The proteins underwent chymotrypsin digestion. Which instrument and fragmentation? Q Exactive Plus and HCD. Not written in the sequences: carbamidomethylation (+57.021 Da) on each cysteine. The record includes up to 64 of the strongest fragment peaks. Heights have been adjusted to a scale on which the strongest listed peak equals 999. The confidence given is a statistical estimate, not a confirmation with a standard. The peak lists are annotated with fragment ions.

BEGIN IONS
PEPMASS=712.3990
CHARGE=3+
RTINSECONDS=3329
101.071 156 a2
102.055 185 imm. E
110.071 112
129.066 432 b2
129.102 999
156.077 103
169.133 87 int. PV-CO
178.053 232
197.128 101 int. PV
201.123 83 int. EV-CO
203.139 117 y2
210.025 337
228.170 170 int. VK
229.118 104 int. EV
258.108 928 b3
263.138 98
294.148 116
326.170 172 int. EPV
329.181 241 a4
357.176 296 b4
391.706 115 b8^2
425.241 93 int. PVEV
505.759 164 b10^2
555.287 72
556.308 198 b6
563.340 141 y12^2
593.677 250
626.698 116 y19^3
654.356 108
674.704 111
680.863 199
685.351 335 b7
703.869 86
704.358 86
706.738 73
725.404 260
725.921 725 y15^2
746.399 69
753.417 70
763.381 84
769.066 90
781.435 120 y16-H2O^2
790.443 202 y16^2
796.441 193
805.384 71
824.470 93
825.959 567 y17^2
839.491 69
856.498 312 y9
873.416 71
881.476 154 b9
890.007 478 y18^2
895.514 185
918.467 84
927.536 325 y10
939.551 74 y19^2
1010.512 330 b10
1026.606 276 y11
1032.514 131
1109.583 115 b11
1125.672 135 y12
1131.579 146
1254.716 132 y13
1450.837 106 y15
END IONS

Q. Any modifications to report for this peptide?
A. No reportable modification.

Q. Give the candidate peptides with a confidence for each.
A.
1) GAEVKAEPVEVVAPRGKSGAAL 99%